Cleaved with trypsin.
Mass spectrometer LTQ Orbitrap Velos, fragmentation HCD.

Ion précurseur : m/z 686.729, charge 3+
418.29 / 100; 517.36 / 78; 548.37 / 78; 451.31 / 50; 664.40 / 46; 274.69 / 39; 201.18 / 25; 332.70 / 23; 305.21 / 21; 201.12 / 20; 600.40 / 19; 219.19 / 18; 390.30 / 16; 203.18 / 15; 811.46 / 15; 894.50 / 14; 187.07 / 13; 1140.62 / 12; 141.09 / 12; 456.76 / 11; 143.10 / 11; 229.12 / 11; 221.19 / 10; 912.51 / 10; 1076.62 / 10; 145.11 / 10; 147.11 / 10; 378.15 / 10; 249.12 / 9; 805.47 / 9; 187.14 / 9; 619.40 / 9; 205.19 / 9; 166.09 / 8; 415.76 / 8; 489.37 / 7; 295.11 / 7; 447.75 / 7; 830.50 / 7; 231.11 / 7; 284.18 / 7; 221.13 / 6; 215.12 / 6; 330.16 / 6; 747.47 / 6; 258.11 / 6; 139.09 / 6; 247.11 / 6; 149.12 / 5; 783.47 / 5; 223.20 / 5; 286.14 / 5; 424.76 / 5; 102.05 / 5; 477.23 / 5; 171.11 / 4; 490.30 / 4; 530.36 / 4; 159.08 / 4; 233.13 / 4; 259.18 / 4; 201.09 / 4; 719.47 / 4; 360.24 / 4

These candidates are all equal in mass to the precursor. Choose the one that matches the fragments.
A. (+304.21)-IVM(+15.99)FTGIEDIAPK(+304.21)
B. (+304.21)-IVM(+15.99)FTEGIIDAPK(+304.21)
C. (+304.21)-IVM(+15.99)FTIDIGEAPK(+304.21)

(C)
Counting the matched b and y ions gives 9 for A, 9 for B and 11 for C.

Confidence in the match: almost certain, 99%
Assignments: 451.31 y(1), 548.37 y(2), 274.69 y(2) 2+, 619.40 y(3), 805.47 y(5), 418.29 b(1), 517.36 b(2), 664.40 b(3), 811.46 b(4), 912.51 b(5), 1140.62 b(7), 530.36 y(2)-H2O, 600.40 b(3)-CH4SO, 747.47 b(4)-CH4SO, 894.50 b(5)-H2O, 1076.62 b(7)-CH4SO, 390.30 a(1), 489.37 a(2), 783.47 a(4), 159.08 internal-GE-CO, 171.11 internal-IG, 187.07 internal-GE, 201.09 internal-EA, 201.12 internal-ID-CO, 221.13 internal-FT-CO, 229.12 internal-ID, 231.11 internal-FT-H2O, 247.11 internal-VM(+15.99), 249.12 internal-FT, 258.11 internal-GEA, 286.14 internal-DIG, 295.11 internal-M(+15.99)F, 330.16 internal-TID, 477.23 internal-FTID, 102.05 imm E, 305.21 cleaved tag